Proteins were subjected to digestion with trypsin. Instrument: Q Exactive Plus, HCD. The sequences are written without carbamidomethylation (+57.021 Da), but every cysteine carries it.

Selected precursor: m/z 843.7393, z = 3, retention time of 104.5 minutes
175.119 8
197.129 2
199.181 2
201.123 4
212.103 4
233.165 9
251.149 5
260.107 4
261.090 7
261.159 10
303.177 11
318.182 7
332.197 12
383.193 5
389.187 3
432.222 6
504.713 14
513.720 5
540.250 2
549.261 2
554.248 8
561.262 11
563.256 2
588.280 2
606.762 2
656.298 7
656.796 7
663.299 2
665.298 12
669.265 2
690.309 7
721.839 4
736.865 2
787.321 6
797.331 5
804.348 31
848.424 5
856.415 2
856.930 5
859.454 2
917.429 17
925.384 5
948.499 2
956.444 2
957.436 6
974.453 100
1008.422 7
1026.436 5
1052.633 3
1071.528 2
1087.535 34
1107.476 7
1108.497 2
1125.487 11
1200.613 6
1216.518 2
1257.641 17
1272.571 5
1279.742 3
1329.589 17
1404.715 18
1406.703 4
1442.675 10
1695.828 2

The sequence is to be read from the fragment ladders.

Precursor m/z = 843.7393, charge = 3+, neutral mass = 2528.196 Da.

Series: y; read from: C-terminus; start: water plus a proton (19.018):
y1 175.119: +156.101 = R
y2 303.177: +128.058 = Q
y3 432.222: +129.045 = E
y4 561.262: +129.040 = E
y5 690.309: +129.047 = E
y6 804.348: +114.039 = N
y7 917.429: +113.081 = L/I
y8 974.453: +57.024 = G
y9 1087.535: +113.082 = L/I
y10 1200.613: +113.078 = L/I
y11 1257.641: +57.028 = G
y12 1404.715: +147.074 = F
Delta (MH+ - last y): 1124.49 = a gap that this step does not resolve

b-ion series, N-terminus onward, starting at 1.007 (a proton):
b2 251.149: +250.142 = a gap (could be H + L/I, in either order)
b(n) 669.265: +418.116 = a gap that this step does not resolve
b(n) 797.331: +128.066 = Q
b(n) 925.384: +128.053 = Q
b(n) 1026.436: +101.052 = T
b(n) 1125.487: +99.051 = V
b(n) 1272.571: +147.084 = F
b(n) 1329.589: +57.018 = G
b(n) 1442.675: +113.086 = L/I

These singly charged ions give only part of the sequence: <250.142><418.116>QQTVFGLLGLNEEEQR. L is written for L/I.

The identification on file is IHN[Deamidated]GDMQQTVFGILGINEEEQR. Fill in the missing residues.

IH accounts for the 250.142 gap (calc. 250.143).
N[Deamidated]GDM accounts for the 418.116 gap (calc. 418.116).
Peptide mass: 2528.197 Da (calculated).

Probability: 95%
Ions assigned: 175.119 y1; 201.123 int TV; 212.103 b4^2; 251.149 b2; 260.107 int MQ; 303.177 y2; 318.182 int FGI; 432.222 y3; 504.713 b9-H2O^2; 513.720 b9^2; 554.248 b10-H2O^2; 561.262 y4; 563.256 b10^2; 656.298 b12-H2O^2; 656.796 b12-H2O^2 iso1; 665.298 b12^2; 669.265 b6; 690.309 y5; 721.839 b13^2; 787.321 y6-NH3; 797.331 b7; 804.348 y6; 917.429 y7; 925.384 b8; 956.444 y8-H2O; 957.436 y8-NH3; 974.453 y8; 1008.422 b9-H2O; 1026.436 b9; 1087.535 y9; 1107.476 b10-H2O; 1125.487 b10; 1200.613 y10; 1257.641 y11; 1272.571 b11; 1329.589 b12; 1404.715 y12; 1442.675 b13